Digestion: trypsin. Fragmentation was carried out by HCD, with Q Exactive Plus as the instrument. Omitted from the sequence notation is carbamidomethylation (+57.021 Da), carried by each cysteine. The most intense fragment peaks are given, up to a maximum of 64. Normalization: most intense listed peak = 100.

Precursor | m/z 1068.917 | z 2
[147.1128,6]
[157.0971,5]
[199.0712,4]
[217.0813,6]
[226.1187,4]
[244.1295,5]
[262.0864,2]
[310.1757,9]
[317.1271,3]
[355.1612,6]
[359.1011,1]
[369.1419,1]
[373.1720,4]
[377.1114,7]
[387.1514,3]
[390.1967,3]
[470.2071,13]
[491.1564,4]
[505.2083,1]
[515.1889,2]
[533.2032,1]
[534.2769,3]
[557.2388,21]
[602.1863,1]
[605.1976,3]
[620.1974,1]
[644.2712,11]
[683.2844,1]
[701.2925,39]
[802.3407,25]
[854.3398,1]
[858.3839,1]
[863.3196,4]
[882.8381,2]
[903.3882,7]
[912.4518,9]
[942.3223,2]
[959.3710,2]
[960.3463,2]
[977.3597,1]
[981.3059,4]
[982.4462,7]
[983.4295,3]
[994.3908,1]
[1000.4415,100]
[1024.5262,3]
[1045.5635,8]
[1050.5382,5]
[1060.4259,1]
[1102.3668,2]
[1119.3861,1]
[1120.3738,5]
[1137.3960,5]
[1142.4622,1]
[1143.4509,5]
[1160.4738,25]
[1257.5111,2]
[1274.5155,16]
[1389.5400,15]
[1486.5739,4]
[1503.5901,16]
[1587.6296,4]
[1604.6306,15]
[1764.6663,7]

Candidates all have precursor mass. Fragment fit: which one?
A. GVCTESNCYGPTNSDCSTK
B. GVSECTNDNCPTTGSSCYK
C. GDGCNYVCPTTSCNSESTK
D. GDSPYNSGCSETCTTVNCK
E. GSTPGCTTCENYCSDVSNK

GVSECTNDNCPTTGSSCYK, candidate B.

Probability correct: 99%
Fragment assignments:
147.1128  y_1
157.0971  b_2
199.0712  internal SE-H2O
217.0813  internal SE
226.1187  b_3-H2O
244.1295  b_3
262.0864  internal CT
310.1757  y_2
355.1612  b_4-H2O
359.1011  internal SEC-H2O
373.1720  b_4
377.1114  internal SEC
470.2071  y_3
491.1564  internal CTND
505.2083  a_5
515.1889  b_5-H2O
533.2032  b_5
557.2388  y_4
644.2712  y_5
683.2844  y_6-H2O
701.2925  y_6
802.3407  y_7
863.3196  b_8
882.8381  y_15 2+
903.3882  y_8
977.3597  b_9
1000.4415  y_9
1119.3861  b_10-H2O
1120.3738  b_10-NH3
1137.3960  b_10
1142.4622  y_10-H2O
1143.4509  y_10-NH3
1160.4738  y_10
1274.5155  y_11
1389.5400  y_12
1503.5901  y_13
1604.6306  y_14
1764.6663  y_15